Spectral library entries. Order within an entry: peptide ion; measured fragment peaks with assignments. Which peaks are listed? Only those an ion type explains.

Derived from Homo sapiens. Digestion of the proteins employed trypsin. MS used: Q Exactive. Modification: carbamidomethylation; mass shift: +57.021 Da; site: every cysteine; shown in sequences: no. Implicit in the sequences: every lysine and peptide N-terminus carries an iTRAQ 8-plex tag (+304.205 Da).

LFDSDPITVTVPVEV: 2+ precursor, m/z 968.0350
229.118 81 y2-18
247.130 20 y2
305.209 8 intact tag
326.172 69 internal DPI
418.292 37 b1
443.249 57 y4
565.365 9 b2
680.388 20 b3
767.417 8 b4
882.449 100 b5
1092.576 20 b7
1375.723 7 b10-18
Assignment confidence: high